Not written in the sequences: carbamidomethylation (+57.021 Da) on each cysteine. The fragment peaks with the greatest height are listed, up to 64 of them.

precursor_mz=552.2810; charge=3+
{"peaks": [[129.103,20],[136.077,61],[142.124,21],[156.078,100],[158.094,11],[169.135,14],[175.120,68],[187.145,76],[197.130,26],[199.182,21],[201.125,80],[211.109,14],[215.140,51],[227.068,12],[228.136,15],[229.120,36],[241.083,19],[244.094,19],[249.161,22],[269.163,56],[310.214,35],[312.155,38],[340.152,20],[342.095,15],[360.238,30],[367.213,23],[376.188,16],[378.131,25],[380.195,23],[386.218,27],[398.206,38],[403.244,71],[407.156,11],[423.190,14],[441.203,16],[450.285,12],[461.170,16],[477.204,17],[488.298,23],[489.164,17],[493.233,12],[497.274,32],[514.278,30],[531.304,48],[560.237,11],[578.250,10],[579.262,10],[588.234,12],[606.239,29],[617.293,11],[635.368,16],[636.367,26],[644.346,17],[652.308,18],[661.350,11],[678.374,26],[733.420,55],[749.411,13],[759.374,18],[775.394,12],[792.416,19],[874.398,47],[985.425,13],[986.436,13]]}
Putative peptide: ITIYDQENFQGK(carb)R
Match confidence: 90%
Modifications: carbamylation on K12 | Intensity explained: 34% | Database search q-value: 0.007 | Organism: Homo sapiens | Stretches of unproven order: I1-T2, I3-E7, G11-K12
Peak identities: 187.145: a(2) | 403.244: y(3) | 175.120: y(1) | 136.077: imm Y | 215.140: b(2) | 531.304: y(4) | 310.214: b(3)-H2O | 514.278: y(4)-NH3 | 386.218: y(3)-NH3 | 197.130: b(2)-H2O | 678.374: y(5) | 792.416: y(6) | 775.394: y(6)-NH3 | 493.233: int(TIYD) | 158.094: y(1)-NH3 | 407.156: int(YDQ) | 661.350: y(5)-NH3

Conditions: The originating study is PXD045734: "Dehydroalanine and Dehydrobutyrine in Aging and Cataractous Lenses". In terms of species, the sample is from Homo sapiens. Lens regions homogenized and split into water-soluble, urea-soluble and urea-insoluble fractions; reduced, alkylated, trypsin-digested, STAGE-tip cleaned; nanoLC C18 90-min gradient, Q Exactive Plus, data-dependent HCD MS/MS. The sample: material: lens fiber cells; extract: urea-insoluble fraction. Proteolysis was carried out with trypsin. Ions fragmented via HCD.